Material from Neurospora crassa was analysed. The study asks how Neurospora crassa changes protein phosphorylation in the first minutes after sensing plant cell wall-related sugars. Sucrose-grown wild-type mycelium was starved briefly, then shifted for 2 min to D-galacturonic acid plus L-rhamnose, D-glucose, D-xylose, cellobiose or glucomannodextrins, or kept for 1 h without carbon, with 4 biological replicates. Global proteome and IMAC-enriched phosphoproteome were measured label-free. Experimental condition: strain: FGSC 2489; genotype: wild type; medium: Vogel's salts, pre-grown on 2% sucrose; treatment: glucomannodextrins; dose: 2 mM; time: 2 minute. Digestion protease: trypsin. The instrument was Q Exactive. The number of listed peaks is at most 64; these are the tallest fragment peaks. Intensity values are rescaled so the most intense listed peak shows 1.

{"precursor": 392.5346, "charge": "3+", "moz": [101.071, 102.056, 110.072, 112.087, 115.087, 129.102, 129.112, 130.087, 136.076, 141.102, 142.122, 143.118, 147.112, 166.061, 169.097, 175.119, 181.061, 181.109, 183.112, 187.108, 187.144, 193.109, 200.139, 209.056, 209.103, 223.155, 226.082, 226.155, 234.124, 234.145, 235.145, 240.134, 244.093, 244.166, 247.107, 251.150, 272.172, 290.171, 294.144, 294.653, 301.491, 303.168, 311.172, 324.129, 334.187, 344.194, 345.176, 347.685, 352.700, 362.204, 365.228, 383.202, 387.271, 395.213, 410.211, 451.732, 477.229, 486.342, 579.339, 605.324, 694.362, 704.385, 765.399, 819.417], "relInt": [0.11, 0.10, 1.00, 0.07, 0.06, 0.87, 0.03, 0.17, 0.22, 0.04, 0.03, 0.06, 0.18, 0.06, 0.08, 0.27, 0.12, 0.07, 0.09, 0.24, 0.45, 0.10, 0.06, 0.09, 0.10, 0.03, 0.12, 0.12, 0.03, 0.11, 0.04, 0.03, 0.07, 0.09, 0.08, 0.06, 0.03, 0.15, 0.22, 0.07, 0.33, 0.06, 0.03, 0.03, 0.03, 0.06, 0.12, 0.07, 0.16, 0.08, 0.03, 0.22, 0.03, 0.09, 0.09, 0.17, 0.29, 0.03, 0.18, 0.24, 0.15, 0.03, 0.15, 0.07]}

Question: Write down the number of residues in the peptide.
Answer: 10 residues in total.

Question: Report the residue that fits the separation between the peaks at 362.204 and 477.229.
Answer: The match is aspartate (D): gap 115.025, residue mass 115.027.

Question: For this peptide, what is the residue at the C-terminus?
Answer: Lysine, written K.

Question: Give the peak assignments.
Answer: {"y1-18": 129.10, "y4": 477.23, "y5": 605.32, "y1": 147.11, "y1-17": 130.09, "y6(2+)": 352.70, "y3-17": 345.18, "b2-18": 226.08, "imm(Q)": 101.07, "y2": 234.15, "a1": 102.06, "y7(2+)": 410.21, "y3": 362.20, "y7": 819.42, "y5-17(2+)": 294.65, "b2": 244.09, "y5(2+)": 303.17, "y3-18": 344.19, "y6": 704.39}

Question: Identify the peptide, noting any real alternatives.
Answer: ENIDVKDQSK (confidence 99%)

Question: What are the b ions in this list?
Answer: b2.

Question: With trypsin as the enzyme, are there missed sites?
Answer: 1 in total, after K6.